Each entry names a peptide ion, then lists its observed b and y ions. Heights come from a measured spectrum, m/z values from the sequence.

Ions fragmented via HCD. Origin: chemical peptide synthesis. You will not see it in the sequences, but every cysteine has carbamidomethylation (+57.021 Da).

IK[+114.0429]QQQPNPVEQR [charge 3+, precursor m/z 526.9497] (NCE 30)
[175.119, 4] = y1
[303.178, 8] = y2
[306.677, 20] = b4 2+
[314.674, 22] = y5 2+
[356.229, 5] = b2
[370.706, 6] = b5 2+
[371.696, 2] = y6 2+
[420.222, 17] = y7 2+
[432.220, 11] = y3
[476.254, 2] = b7 2+
[484.288, 8] = b3
[531.289, 7] = y4
[612.346, 13] = b4
[628.341, 100] = y5
[733.379, 2] = y11 2+
[740.405, 22] = b5
[742.384, 9] = y6
[839.437, 46] = y7
[951.501, 3] = b7

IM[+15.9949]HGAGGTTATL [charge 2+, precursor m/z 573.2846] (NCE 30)
[132.102, 14] = y1
[233.150, 100] = y2
[261.127, 11] = b2
[304.187, 5] = y3
[398.186, 9] = b3
[421.695, 17] = b9 2+
[457.213, 16] = b10 2+
[507.737, 27] = b11 2+
[526.244, 12] = b5
[583.266, 7] = b6
[640.287, 7] = b7
[741.335, 14] = b8
[842.383, 15] = b9
[885.442, 10] = y10
[913.420, 49] = b10
[1014.467, 7] = b11

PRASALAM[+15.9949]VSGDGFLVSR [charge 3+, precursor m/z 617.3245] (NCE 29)
[175.119, 8] = y1
[262.151, 13] = y2
[298.679, 4] = b6 2+
[325.198, 4] = b3
[334.198, 20] = b7 2+
[361.219, 11] = y3
[407.716, 71] = b8 2+
[412.230, 1] = b4
[457.250, 10] = b9 2+
[474.303, 16] = y4
[483.267, 8] = b5
[500.766, 16] = b10 2+
[518.775, 1] = y10 2+
[529.277, 4] = b11 2+
[586.790, 5] = b12 2+
[592.292, 4] = y11 2+
[596.352, 43] = b6
[615.301, 4] = b13 2+
[621.372, 9] = y5
[667.389, 71] = b7
[678.393, 35] = y6
[745.377, 1] = b15 2+
[793.420, 19] = y7
[794.911, 3] = b16 2+
[814.424, 52] = b8
[850.442, 66] = y8
[913.492, 9] = b9
[937.474, 100] = y9
[1036.542, 30] = y10
[1183.578, 3] = y11

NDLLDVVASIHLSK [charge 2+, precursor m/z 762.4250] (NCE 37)
[147.113, 6] = y1
[230.077, 95] = b2
[234.145, 10] = y2
[343.161, 100] = b3
[347.229, 10] = y3
[456.245, 6] = b4
[484.288, 46] = y4
[571.272, 7] = b5
[597.372, 8] = y5
[670.341, 3] = b6
[684.404, 14] = y6
[755.441, 24] = y7
[769.409, 1] = b7
[854.509, 26] = y8
[953.578, 12] = y9
[1068.605, 26] = y10
[1181.689, 13] = y11
[1294.773, 2] = y12